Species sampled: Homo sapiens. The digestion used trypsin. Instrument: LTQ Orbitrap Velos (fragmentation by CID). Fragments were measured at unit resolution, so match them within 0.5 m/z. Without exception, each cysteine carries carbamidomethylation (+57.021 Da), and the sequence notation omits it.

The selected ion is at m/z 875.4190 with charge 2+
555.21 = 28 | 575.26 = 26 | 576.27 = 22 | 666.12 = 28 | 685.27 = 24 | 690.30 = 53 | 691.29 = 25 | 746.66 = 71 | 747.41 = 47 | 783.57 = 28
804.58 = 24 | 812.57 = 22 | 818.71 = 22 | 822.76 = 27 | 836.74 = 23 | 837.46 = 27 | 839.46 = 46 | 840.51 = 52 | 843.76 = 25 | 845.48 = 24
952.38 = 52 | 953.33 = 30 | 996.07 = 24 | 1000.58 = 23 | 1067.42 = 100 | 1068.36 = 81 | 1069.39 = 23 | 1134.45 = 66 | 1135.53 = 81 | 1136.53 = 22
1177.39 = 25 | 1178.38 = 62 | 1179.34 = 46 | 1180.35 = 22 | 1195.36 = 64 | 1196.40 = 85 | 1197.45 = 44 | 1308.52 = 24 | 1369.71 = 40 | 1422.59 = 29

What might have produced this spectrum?
VVENLQDDFDFNYK[Label:2H(4)] (prob. 99%)

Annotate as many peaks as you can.
1067.42 -> y8, 1068.36 -> y8 iso1, 1195.36 -> y9, 690.30 -> y5, 952.38 -> y7, 953.33 -> y7 iso1, 1422.59 -> y11, 555.21 -> b5, 837.46 -> y6, 575.26 -> y4, 1177.39 -> y9-H2O, 691.29 -> y5 iso1, 1308.52 -> y10